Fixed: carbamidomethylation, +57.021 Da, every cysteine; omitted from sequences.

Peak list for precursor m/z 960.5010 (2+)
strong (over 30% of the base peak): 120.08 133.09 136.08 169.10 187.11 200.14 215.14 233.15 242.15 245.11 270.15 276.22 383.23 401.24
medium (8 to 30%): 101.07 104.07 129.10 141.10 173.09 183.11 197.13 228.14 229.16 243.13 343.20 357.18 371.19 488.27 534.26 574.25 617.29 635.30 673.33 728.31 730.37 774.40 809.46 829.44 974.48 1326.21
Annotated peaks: y2 +TL = 233.15 | y4 +PA = 401.24 | y5 +S = 488.27 | y8 +TAN = 774.40 | y10 +AE = 974.48 | b3 +GAL = 242.15 | b4 +E = 371.19 | b5 +Y = 534.26 | b6 +T = 635.30 | y2-H2O = 215.14 | y4-H2O = 383.23 | b6-H2O = 617.29 | b7-H2O = 730.37 | b8-H2O = 829.44 | a2 = 101.07 | a4 = 343.20 | PA-CO internal = 141.10 | PA internal = 169.10 | TA internal = 173.09 | LE internal = 243.13 | PAT internal = 270.15 | SPAT internal = 357.18 | Y immonium = 136.08
Peptide call: GALEYTIVVAETANSPATL
Reliability: 0.99
PTMs: none
Calculated monoisotopic mass: 1918.9888 Da
Error: -0.7 ppm
Intensity explained: 56%
Bond coverage: 9 of 18

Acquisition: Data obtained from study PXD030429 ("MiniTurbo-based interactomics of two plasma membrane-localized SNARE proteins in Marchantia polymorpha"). Organism: Marchantia polymorpha. The sample was digested using trypsin. Instrument used: Q Exactive. Fragmentation used: HCD.